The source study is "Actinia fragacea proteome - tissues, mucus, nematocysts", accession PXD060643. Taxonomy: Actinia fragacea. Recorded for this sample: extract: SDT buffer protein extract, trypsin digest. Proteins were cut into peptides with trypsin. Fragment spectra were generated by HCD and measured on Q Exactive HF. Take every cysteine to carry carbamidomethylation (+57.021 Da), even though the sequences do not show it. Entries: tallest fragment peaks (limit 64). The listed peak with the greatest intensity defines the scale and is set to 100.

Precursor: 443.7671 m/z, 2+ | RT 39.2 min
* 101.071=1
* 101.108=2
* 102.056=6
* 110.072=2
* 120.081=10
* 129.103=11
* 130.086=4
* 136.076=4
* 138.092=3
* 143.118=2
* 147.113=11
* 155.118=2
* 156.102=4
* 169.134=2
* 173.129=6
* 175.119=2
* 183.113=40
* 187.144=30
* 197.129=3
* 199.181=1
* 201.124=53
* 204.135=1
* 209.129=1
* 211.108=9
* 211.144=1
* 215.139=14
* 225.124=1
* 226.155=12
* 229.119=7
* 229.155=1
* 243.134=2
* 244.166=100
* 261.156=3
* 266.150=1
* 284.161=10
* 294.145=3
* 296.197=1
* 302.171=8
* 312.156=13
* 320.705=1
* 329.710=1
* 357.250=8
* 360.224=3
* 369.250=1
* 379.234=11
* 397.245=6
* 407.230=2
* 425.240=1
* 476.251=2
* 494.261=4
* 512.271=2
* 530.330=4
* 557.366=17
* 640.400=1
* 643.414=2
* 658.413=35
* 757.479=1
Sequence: EVTISLPK
Certainty: very high
Elemental formula: C40H71N9O13; Monoisotopic mass: 885.5171 Da; Mass error: +2.8 ppm; Share of listed intensity explained: 72%; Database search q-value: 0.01; Residues whose order the peaks leave open: I4-S5
Peak labels: K immonium at 101.108 | a1 at 102.056 | y1-H2O at 129.103 | y1-NH3 at 130.086 | y1 at 147.113 | int TI-CO at 187.144 | int TI-H2O at 197.129 | a2 at 201.124 | b2-H2O at 211.108 | int LP at 211.144 | int TI at 215.139 | y2-H2O at 226.155 | b2 at 229.119 | y2 at 244.166 | a3 at 302.171 | b3-H2O at 312.156 | y6-H2O 2+ at 320.705 | y6 2+ at 329.710 | y3 at 357.250 | b4-H2O at 425.240 | b5-H2O at 512.271 | y5 at 557.366 | y6-H2O at 640.400 | y6 at 658.413 | y7 at 757.479